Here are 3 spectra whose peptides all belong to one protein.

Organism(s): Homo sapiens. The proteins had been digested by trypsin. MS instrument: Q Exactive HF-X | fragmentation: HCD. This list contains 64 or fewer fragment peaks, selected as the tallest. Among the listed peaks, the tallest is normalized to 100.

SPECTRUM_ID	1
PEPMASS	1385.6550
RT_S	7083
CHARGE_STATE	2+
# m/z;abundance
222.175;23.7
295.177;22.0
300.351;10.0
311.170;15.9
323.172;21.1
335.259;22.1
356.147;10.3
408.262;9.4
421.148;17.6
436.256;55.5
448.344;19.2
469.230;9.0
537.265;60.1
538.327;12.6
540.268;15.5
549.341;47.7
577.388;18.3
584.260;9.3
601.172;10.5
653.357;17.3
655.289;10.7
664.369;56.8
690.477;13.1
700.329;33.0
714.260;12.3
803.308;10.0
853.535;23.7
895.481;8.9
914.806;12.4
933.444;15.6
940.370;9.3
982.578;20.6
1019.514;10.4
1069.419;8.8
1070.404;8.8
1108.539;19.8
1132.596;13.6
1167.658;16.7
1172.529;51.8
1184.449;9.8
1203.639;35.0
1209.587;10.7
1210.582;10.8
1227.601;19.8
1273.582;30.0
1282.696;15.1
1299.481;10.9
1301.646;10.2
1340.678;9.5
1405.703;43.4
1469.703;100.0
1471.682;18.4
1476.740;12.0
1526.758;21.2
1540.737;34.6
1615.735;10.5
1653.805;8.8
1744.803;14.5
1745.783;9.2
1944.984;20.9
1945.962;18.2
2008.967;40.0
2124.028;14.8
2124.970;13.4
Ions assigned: y2 +C(cam)K(+4) 311.170; y4 +PE 537.265; y5 +Y 700.329; y9 1172.529; y10 +T 1273.582; y12 +PV 1469.703; y13 +A 1540.737; y14 +L 1653.805; y17 +PEE 2008.967; b4 421.148; y9-CH4SO 1108.539; y10-CH4SO 1209.587; y12-CH4SO 1405.703; y13-CH4SO 1476.740; b4-H3PO4 323.172; b5-H3PO4 436.256; b6-H3PO4 549.341; b7-H3PO4 664.369; b10-H3PO4 1019.514; b11-H3PO4 1132.596; b12-H3PO4 1203.639; internal PEE 356.147; internal PEEL 469.230; internal PVLLD 538.327; internal PEELA 540.268; y10-CH4SO M+1 1210.582
Candidates, best first:
* GS(ph)PVLLDPEELAPVTPM(ox)EVYPEC(cam)K(+4) (near certain)

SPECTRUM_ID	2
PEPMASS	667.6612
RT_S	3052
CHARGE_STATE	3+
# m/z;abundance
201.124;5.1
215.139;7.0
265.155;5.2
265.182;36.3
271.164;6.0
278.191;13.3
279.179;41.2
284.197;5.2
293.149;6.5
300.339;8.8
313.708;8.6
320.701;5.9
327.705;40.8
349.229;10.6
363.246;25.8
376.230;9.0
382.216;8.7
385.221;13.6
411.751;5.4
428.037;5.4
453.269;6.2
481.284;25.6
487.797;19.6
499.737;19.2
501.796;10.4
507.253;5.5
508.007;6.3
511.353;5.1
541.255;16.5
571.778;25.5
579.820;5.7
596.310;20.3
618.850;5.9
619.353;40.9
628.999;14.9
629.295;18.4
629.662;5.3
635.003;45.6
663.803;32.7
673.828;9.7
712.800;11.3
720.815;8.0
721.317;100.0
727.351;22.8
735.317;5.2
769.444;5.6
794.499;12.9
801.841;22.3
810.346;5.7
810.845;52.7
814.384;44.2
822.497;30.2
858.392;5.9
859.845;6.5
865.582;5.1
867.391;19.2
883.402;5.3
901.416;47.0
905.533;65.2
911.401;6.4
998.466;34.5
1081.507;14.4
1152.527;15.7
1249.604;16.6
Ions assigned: y3 +NSR(+6) 382.216; y4 +V 481.284; y5 +D 596.310; y6 +M 727.351; y7 +S 814.384; y8 +S 901.416; y9 +P 998.466; y9^2+ 499.737; b2 +LS 201.124; b3 +R(+6) 363.246; b5^2+ +PP 279.179; b6^2+ +P 327.705; b7^2+ +P 376.230; b8 +A 822.497; b8^2+ 411.751; y8-H2O 883.402; y10-H3PO4 1081.507; y10-H3PO4^2+ 541.255; y12-H3PO4 1249.604; y13-H3PO4^2+ 673.828; b9-H3PO4 905.533; b9-H3PO4^2+ 453.269; b10-H3PO4^2+ 501.796; a8 794.499; prec-H3PO4^3+ 635.003
Candidates, best first:
* LSR(+6)PPPPAT(ph)PSSMDVNSR(+6) (near certain)

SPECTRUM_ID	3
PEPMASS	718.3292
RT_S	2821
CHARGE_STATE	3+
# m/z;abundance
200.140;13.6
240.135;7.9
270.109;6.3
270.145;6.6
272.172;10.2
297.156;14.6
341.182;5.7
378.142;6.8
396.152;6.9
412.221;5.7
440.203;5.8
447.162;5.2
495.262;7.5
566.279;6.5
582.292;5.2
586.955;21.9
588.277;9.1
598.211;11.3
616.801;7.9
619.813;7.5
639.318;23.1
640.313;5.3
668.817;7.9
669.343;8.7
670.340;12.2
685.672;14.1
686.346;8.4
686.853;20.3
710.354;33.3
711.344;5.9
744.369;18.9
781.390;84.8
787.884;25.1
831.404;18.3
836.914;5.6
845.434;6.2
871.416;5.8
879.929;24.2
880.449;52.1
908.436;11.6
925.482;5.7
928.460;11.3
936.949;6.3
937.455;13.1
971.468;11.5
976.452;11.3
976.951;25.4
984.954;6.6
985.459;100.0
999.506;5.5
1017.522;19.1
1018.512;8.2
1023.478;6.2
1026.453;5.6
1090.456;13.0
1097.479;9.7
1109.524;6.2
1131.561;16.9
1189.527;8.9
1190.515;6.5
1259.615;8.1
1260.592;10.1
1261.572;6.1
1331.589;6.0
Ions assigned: y4 495.262; y5 +S 582.292; y6 +G 639.318; y7 +A 710.354; y8 +A 781.390; y9 +V 880.449; y10 +H 1017.522; y11 +N 1131.561; y11^2+ 566.279; y12 +Q 1259.615; y13^2+ +L 686.853; y14^2+ +D 744.369; y15^2+ +S 787.884; y16^2+ +S 831.404; y17^2+ +P 879.929; y18^2+ +G 908.436; y19^2+ +G 936.949; y10-H2O 999.506; y17-NH3^2+ 871.416; y20-H3PO4^2+ 971.468; b3-H3PO4 240.135; b4-H3PO4 297.156; b12-H3PO4^2+ 588.277; prec-H3PO4^3+ 685.672; y19^2+ M+1 937.455
Candidates, best first:
* LS(ph)GGPSSDLQNHVAAGSGQER(+6) (near certain)

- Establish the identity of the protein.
  Histone-lysine N-methyltransferase 2D (KMT2D, O14686).